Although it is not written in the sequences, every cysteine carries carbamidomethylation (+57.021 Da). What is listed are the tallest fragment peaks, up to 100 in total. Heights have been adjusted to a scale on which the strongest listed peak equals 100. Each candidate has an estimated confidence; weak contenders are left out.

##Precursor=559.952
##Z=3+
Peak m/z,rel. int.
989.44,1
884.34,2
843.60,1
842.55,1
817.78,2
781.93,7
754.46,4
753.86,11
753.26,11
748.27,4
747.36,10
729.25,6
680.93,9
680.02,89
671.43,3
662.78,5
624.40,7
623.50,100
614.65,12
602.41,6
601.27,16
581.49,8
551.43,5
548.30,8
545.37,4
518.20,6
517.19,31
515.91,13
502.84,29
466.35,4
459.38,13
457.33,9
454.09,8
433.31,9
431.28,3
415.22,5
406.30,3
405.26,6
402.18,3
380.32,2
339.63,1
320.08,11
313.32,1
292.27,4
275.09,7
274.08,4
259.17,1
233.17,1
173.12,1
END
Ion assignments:
* 517.19 = y5
* 747.36 = y7 +DD
* 623.50 = y11^2+
* 680.02 = y12^2+ +I
* 454.09 = y12^3+
* 753.86 = y13^2+ +F
* 466.35 = b8^2+
* 581.49 = b10^2+ +DD
* 402.18 = y4-18
* 671.43 = y12-18^2+
* 415.22 = b4-17
* 457.33 = b8-18^2+
* 518.20 = y5 isotope
* 748.27 = y7 isotope
Peptide call: NGFIQSLK[+43.0058]DDPSVSK (fairly high)
Mods: carbamylation on K8; Chemical formula: C72H116N20O26; From protein: Immunoglobulin G-binding protein A (spa, P38507); Position in protein: 297-311; Protein's organism: Staphylococcus aureus; Observed mass: 1676.834 Da; Order taken from the database: N1-G2, Q5-K8, P11-K15

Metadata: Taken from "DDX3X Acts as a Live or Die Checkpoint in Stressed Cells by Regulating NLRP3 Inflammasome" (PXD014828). The analysed material came from Mus musculus. Experimental condition: material: bone marrow-derived macrophages; extract: antibody immunoprecipitate, in-gel trypsin/LysC digest. Digestion enzyme: trypsin. Instrument used: Q Exactive. The fragment scans are low resolution (about ±0.5 m/z).